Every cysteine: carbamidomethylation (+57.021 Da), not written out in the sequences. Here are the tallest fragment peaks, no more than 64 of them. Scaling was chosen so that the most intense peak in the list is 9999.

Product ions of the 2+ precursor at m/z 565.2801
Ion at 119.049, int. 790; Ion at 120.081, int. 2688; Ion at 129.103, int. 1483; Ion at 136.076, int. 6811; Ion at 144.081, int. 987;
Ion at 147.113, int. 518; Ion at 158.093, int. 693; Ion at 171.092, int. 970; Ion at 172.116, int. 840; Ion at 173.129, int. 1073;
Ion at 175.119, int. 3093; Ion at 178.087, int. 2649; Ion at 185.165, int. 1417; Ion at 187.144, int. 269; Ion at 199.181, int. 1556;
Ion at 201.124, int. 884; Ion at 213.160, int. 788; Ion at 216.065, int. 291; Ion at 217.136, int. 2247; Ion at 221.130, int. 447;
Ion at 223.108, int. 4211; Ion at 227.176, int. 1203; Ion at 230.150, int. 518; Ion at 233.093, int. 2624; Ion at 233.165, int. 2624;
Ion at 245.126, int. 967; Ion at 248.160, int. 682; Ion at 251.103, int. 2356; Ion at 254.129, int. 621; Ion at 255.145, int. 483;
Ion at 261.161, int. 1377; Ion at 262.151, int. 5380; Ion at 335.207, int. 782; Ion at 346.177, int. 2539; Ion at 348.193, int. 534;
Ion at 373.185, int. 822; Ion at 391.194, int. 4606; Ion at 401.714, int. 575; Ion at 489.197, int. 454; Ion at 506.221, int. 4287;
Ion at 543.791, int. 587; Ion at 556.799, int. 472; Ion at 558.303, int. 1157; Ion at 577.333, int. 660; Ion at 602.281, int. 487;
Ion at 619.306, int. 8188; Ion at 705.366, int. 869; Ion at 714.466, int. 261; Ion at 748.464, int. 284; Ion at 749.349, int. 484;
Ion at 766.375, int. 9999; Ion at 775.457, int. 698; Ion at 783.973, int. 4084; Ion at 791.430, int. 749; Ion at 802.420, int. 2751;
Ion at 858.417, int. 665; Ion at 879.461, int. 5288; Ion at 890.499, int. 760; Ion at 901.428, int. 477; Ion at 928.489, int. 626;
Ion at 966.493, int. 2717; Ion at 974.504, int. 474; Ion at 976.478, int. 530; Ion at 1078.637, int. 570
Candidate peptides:
* YSLFLDESR, probability 0.99
Modifications: none
Formula: C51H76N12O17
Backbone bonds with an ion: 8 of 8
Protein: RuvB-like 2 (RUVBL2, Q9Y230)
Order not fixed by the main ion series: none
Assignments: 175.119 y1 | 262.151 y2 | 391.194 y3 | 506.221 y4 | 619.306 y5 | 766.375 y6 | 879.461 y7 | 966.493 y8 | 251.103 b2 | 158.093 y1-NH3 | 245.126 y2-NH3 | 373.185 y3-H2O | 489.197 y4-NH3 | 602.281 y5-NH3 | 749.349 y6-NH3 | 233.093 b2-H2O | 346.177 b3-H2O | 223.108 a2 | 173.129 SL-CO internal | 201.124 SL internal | 233.165 LF-CO internal | 261.161 LF internal | 348.193 SLF internal | 120.081 Imm-F | 136.076 Imm-Y

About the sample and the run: Sample from Homo sapiens. Dissociation method: HCD.